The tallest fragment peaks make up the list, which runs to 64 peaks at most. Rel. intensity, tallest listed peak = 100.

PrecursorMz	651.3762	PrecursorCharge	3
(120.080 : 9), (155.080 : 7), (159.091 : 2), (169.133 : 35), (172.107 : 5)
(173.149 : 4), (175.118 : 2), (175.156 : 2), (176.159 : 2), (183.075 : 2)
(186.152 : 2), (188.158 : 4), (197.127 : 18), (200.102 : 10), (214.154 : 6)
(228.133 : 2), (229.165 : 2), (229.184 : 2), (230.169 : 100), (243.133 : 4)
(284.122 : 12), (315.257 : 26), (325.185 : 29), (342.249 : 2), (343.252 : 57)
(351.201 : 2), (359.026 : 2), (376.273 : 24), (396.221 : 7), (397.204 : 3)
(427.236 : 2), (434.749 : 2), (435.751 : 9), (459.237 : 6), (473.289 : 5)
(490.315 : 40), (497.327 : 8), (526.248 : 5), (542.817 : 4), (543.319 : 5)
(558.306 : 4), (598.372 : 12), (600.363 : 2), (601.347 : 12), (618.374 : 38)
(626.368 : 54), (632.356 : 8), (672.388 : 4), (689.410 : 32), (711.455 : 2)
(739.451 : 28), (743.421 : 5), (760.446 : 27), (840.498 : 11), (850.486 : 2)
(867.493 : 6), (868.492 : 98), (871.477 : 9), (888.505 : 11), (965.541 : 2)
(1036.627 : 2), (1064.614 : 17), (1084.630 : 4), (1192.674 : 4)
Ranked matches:
1. (+229.16)-LPGELEPVQAAQNK(+229.16) (confidence 99%)
Molecular formula: C81[13C]8H148N20[15N]2O26
Monoisotopic mass: 1951.1144 Da
Matched intensity: 90%
Source protein: Eukaryotic translation initiation factor 3 subunit G (Eif3g, Q5RK09)
Protein's organism: Rattus norvegicus
Residues the ladder does not order: P2-G3
Interpreted peaks: 230.169 cleaved tag | 868.492 b6 | 343.252 b1 | 626.368 b4 | 490.315 y2 | 618.374 y3 | 169.133 int(PV-CO) | 689.410 y4 | 325.185 int(PVQ) | 739.451 b5 | 760.446 y5 | 315.257 a1 | 376.273 y1 | 197.127 int(PV) | 1064.614 b8 | 598.372 a4 | 601.347 y3-NH3 | 284.122 int(PGE) | 888.505 y6 | 840.498 a6 | 200.102 int(QA) | 871.477 y6-NH3 | 497.327 b3 | 155.080 int(PG) | 396.221 int(PVQA) | 526.248 int(PGELE) | 743.421 y5-NH3 | 473.289 y2-NH3 | 172.107 int(QA-CO) | 543.319 y8^2+ M+1 | 243.133 int(EL) | 1084.630 y8 | 672.388 y4-NH3 | 542.817 y8^2+ | 1192.674 b9 | 397.204 int(PGEL) | 850.486 b6-H2O | 600.363 y3-H2O | 711.455 a5 | 228.133 int(VQ) | 965.541 b7

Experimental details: Species listed for the study: Mus musculus and Rattus norvegicus. The study asks how soluble guanylyl cyclase (GC1) alpha subunit transfers nitrosothiols to other proteins (transnitrosation) under oxidative stress, including to oxidized thioredoxin 1 and RhoA. Cysteine S-nitrosation targets were identified by TMT-labelled quantitative proteomics with biotin-switch enrichment of modified peptides. Protein digestion was performed with trypsin. The data come from Q Exactive HF.